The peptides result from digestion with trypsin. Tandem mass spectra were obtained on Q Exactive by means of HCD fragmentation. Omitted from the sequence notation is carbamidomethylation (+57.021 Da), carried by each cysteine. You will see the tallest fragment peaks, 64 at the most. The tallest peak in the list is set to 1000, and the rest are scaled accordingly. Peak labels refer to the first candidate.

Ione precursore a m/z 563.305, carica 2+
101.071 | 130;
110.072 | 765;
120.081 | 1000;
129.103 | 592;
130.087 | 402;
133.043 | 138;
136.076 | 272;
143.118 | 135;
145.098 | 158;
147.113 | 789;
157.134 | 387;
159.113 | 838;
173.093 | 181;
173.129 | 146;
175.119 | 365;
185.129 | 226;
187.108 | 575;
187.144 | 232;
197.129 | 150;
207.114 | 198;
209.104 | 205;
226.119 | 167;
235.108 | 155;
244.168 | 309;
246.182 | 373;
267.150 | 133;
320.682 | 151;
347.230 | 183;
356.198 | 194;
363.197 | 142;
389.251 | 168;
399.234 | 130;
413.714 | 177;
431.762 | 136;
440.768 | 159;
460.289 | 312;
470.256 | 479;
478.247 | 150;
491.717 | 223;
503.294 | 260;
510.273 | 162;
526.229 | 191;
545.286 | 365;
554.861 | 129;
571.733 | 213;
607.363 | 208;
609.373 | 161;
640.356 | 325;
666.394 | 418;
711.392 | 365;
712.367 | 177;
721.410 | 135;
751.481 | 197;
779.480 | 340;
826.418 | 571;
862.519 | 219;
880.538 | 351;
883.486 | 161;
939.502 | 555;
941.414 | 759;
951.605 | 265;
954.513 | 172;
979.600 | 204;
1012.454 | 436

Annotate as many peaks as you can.
175.12 → y1
503.29 → y4
640.36 → y5
320.68 → y5^2
711.39 → y6
356.20 → y6^2
826.42 → y7
413.71 → y7^2
939.50 → y8
470.26 → y8^2
187.11 → b2
159.11 → a2
101.07 → Imm-Q
110.07 → Imm-H

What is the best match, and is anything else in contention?
* SVLDAHLQSR (99%)

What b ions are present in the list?
b2.

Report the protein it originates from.
Eukaryotic translation elongation factor 1 gamma (A0A8V0X0T8, Gallus gallus), residues 227 to 236 (shared; other genes: 6).

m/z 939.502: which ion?
The peak at m/z 939.502 belongs to y8, i.e. the last 8 residues (LDAHLQSR), charge 1+.